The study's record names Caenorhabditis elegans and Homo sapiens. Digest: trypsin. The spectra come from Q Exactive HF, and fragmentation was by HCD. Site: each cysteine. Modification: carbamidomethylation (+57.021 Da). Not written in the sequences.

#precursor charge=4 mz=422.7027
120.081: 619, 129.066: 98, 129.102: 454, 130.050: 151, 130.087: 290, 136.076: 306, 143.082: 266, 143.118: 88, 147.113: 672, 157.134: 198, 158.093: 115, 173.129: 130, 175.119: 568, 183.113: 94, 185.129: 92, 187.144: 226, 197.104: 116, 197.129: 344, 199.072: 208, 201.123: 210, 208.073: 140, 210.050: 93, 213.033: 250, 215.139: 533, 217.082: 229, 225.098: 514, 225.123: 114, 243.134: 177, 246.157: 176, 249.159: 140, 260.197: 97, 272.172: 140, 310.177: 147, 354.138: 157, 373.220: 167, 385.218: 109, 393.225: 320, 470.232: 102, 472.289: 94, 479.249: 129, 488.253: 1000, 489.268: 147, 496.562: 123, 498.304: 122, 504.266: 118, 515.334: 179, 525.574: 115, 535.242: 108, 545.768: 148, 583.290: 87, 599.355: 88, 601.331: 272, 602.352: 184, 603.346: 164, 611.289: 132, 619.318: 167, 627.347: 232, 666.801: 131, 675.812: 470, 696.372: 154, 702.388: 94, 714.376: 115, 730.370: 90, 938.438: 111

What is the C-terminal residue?
That is arginine (R).

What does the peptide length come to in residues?
Residues: 14.

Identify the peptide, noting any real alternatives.
LSHEMDAREPEFAR, 0.99

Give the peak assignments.
| m/z | ion |
|---|---|
| 120.081 | imm F |
| 158.093 | y1-17 |
| 173.129 | a2 |
| 175.119 | y1 |
| 183.113 | b2-18 |
| 201.123 | b2 |
| 246.157 | y2 |
| 393.225 | y3 |
| 479.249 | y8-18^2 |
| 488.253 | y8^2 |
| 496.562 | y12^3 |
| 525.574 | y13^3 |
| 535.242 | b9^2 |
| 545.768 | y9^2 |
| 611.289 | y10^2 |
| 619.318 | y5 |
| 666.801 | y11-18^2 |
| 675.812 | y11^2 |

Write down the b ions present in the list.
b2 and b9.

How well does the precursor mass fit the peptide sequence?
The m/z calculates to 422.7019, so the error is +1.9 ppm.